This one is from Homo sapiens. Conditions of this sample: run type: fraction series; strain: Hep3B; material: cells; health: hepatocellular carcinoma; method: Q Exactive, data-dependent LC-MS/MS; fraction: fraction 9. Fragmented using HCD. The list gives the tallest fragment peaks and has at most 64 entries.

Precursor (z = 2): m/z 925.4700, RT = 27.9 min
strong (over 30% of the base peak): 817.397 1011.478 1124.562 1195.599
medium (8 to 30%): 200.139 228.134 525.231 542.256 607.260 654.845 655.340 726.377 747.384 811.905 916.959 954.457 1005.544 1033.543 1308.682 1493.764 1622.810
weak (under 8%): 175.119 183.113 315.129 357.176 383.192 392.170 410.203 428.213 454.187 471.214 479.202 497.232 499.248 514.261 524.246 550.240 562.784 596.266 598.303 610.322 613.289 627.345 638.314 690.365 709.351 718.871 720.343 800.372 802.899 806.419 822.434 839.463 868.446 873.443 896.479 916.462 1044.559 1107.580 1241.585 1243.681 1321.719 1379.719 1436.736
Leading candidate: NIEGGAIALGHPLGASGC(+57.02)R, very strong
Molecular formula: C77H128N26O25S | Explained intensity: 92% | Backbone bonds with an ion: 17 of 18 | Taxon: Homo sapiens | Order not shown by the fragments: G17-C18
Fragment assignments: 817.40 [y8] | 1011.48 [y10] | 1195.60 [y12] | 1124.56 [y11] | 200.14 [a2] | 954.46 [y9] | 1493.76 [y16] | 1308.68 [y13] | 1033.54 [b11] | 811.91 [y17²⁺] | 542.26 [b6] | 747.38 [y16²⁺] | 228.13 [b2] | 1622.81 [y17] | 607.26 [y6] | 525.23 [b6-NH3] | 655.34 [b7] | 726.38 [b8] | 916.96 [parent-NH3²⁺] | 654.85 [y13²⁺] | 1005.54 [a11] | 709.35 [b8-NH3] | 357.18 [b3] | 514.26 [a6] | 479.20 [y4] | 638.31 [b7-NH3] | 598.30 [y12²⁺] | 1436.74 [y15] | 720.34 [y7] | 690.37 [y14²⁺] | 1379.72 [y14] | 718.87 [y15²⁺] | 839.46 [b9] | 800.37 [y8-NH3] | 896.48 [b10] | 315.13 [int(EGGA)] | 550.24 [y5] | 524.25 [b6-H2O] | 916.46 [parent-H2O²⁺] | 175.12 [y1] | 627.35 [a7] | 1243.68 [b13] | 802.90 [y17-H2O²⁺] | 497.23 [y10-H2O²⁺] | 392.17 [y3] | 562.78 [y11²⁺] | 868.45 [y18²⁺] | 822.43 [b9-NH3]